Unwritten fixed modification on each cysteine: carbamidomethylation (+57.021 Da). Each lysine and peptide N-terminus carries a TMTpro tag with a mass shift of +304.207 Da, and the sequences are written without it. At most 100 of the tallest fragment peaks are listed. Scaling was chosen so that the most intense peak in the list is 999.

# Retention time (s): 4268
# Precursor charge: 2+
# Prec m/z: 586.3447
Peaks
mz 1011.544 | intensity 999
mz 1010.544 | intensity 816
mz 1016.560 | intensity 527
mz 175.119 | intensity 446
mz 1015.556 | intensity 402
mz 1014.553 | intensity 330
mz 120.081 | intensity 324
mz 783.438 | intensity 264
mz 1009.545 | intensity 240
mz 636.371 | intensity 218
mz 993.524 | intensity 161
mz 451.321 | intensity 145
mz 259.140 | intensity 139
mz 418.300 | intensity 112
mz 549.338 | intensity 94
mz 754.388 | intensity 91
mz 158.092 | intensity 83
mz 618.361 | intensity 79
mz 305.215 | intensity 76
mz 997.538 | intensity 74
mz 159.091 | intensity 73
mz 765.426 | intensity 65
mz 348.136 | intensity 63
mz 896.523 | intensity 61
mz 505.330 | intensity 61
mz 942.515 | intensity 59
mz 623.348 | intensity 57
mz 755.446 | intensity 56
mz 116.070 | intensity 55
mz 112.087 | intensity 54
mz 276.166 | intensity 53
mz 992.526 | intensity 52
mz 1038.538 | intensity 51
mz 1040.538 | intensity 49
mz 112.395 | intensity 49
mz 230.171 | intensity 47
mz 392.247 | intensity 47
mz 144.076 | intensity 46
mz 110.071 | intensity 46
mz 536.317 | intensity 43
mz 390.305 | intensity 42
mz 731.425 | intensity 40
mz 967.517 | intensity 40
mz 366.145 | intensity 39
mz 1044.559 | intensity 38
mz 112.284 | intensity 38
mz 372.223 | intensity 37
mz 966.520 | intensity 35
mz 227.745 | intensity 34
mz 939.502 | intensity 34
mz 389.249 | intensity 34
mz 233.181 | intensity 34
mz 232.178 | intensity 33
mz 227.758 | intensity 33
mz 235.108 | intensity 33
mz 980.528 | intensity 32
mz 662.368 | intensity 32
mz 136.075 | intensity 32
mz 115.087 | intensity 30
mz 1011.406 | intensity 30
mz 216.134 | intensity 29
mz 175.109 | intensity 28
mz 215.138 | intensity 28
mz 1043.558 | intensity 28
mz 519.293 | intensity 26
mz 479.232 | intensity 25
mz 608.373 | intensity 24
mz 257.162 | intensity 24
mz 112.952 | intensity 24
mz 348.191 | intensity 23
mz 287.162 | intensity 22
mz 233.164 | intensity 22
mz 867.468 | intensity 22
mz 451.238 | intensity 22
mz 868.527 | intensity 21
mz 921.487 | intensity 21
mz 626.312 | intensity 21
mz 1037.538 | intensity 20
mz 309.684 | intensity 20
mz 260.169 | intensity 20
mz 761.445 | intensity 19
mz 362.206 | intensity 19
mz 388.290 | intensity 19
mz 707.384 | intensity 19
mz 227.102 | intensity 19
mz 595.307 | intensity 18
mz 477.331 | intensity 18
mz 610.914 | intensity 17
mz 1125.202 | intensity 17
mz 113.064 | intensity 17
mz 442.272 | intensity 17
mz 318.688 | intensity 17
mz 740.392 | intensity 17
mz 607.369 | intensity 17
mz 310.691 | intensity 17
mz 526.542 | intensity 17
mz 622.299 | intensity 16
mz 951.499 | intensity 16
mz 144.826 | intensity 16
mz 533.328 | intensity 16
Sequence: LMSFITR (very high, 99%)
Mods: only the fixed ones
Formula: C47[13C]7H91N11[15N]2O13S
Monoisotopic mass: 1170.6756 Da
Bond coverage: 6 of 6
Source protein: Serine incorporator 3 (SERINC3, Q13530)
Organism: Homo sapiens
Neutral mass: 1170.675 Da
Assigned peaks:
y1	175.119
y2	276.166
y3	389.249
y4	536.317
y5	623.348
y6	754.388
b1	418.300
b2	549.338
b3	636.371
b4	783.438
b5	896.523
y1-NH3	158.092
y2-NH3	259.140
y3-NH3	372.223
y4-NH3	519.293
b3-H2O	618.361
b4-H2O	765.426
a1	390.305
a3	608.373
a4	755.446
a5	868.527
internal-MSF-H2O	348.136
internal-SFI	348.191
internal-FIT	362.206
internal-MSF	366.145
internal-MSFI	479.232
immonium R-NH3	112.087
immonium F	120.081
intact tag	305.215

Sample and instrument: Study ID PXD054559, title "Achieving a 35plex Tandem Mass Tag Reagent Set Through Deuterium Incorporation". Sample source (organism): Homo sapiens. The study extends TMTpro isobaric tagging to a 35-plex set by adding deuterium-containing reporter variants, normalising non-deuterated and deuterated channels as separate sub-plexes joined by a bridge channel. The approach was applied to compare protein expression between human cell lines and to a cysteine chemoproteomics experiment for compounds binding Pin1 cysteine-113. The sample: material: cells. The protein sample was treated with trypsin for digestion. Peptide fragmentation: HCD.